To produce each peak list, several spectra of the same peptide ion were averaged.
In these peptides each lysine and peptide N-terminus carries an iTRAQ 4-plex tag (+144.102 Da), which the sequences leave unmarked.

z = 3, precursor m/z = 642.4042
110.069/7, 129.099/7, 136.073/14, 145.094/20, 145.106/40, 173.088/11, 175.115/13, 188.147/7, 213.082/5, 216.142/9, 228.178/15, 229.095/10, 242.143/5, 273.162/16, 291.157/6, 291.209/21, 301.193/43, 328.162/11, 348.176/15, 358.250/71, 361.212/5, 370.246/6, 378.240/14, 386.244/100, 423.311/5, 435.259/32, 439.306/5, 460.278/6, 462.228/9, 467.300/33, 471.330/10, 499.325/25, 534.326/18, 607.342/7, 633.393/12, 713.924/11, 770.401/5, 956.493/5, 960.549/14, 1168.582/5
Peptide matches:
1) AGLIPPKPMVVVGSK (very high)
Elemental formula: C81[13C]9H157N20[15N]3O20S | Theoretical neutral mass: 1924.1909 Da | Residues whose order the peaks leave open: P5-K7, P8-V10
Ions assigned: {"y1": 291.21, "y2": 378.24, "y3": 435.26, "y4": 534.33, "y5": 633.39, "y8": 960.55, "y11++": 713.92, "b1": 216.14, "b2": 273.16, "b3": 386.24, "b4": 499.33, "y2-NH3": 361.21, "a1": 188.15, "a3": 358.25, "a4": 471.33, "internal-PM": 229.10, "internal-PMV": 328.16, "internal-PK": 370.25, "internal-PPK": 467.30, "intact tag": 145.11}

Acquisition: Species sampled: Arabidopsis thaliana. The fragmentation method was HCD.